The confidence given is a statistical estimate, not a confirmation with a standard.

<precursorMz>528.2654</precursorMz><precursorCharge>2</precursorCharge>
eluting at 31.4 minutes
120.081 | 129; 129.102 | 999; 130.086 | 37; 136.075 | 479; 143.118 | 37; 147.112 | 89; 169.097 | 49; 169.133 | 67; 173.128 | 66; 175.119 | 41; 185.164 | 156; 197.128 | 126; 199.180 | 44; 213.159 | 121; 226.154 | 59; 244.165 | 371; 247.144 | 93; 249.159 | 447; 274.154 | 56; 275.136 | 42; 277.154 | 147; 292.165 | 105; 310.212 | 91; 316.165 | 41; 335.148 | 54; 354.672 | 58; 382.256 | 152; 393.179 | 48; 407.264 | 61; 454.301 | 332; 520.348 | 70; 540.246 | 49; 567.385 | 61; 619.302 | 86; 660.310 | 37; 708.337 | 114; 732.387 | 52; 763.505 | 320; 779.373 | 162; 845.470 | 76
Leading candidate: YIAPAFMDK
Posterior probability: 0.99
Modifications: none
Elemental formula: C50H74N10O13S
Precursor mass error: +0.5 ppm
Share of listed intensity explained: 50%
Bond coverage: 5 of 8
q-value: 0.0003
Order not shown by the fragments: Y1-I2, P4-A5, M7-D8
Fragment ions:
120.081 | 129 imm. F; 129.102 | 999 y1-H2O; 130.086 | 37 y1-NH3; 136.075 | 479 imm. Y; 143.118 | 37 none; 147.112 | 89 y1; 169.097 | 49 none; 169.133 | 67 none; 173.128 | 66 none; 175.119 | 41 none; 185.164 | 156 none; 197.128 | 126 none; 199.180 | 44 none; 213.159 | 121 none; 226.154 | 59 none; 244.165 | 371 none; 247.144 | 93 none; 249.159 | 447 a2; 274.154 | 56 none; 275.136 | 42 none; 277.154 | 147 b2; 292.165 | 105 none; 310.212 | 91 none; 316.165 | 41 PAF internal; 335.148 | 54 none; 354.672 | 58 y6(2+); 382.256 | 152 none; 393.179 | 48 y3; 407.264 | 61 none; 454.301 | 332 none; 520.348 | 70 none; 540.246 | 49 y4; 567.385 | 61 none; 619.302 | 86 none; 660.310 | 37 none; 708.337 | 114 y6; 732.387 | 52 none; 763.505 | 320 none; 779.373 | 162 y7; 845.470 | 76 none

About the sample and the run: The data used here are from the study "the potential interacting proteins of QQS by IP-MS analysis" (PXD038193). Sample source (organism): Arabidopsis thaliana. The sample: material: anthers; time: flower stage 12-15; genotype: wild type; extract: anti-FLAG immunoprecipitation. The protease used was trypsin. The measurements used LTQ as the mass spectrometer and HCD for fragmentation.